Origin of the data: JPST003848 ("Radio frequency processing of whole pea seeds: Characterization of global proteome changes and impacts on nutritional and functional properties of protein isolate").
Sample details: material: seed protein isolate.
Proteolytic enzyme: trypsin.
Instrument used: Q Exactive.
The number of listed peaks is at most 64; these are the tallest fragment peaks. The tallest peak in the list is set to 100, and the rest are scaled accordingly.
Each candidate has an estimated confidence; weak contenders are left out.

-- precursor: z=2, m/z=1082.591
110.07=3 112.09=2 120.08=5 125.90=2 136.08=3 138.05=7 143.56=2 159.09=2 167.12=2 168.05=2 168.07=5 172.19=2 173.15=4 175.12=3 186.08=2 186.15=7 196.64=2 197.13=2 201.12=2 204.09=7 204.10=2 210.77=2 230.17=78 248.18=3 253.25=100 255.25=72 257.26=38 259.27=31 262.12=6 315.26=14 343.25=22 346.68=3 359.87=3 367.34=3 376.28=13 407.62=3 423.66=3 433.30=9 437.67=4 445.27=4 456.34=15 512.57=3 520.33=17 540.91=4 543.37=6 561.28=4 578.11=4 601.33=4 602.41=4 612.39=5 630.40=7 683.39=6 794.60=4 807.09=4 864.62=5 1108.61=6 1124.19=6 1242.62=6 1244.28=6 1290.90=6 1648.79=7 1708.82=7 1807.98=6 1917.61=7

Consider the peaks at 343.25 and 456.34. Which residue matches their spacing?
gap=113.09; residue=leucine or isoleucine (L/I); residue mass=113.08

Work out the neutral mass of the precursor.
2163.167 Da; that is (m/z − 1.00728) times 2.

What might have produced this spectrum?
[TMT6plex]-LLSSFNESFNLYSGK[TMT6plex]
Conf.: 99%

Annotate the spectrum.
- intact tag, 230.17
- b1, 343.25
- y3, 520.33
- b2, 456.34
- a1, 315.26
- y1, 376.28
- y2, 433.30
- y13, 1708.82
- b4, 630.40
- y4, 683.39
- b3, 543.37
- imm(F), 120.08
- b4-H2O, 612.39
- a4, 602.41
- imm(Y), 136.08

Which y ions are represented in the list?
y1, y2, y3, y4 and y13.

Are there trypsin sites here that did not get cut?
Missed sites: 0.

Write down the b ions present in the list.
b1, b2, b3 and b4.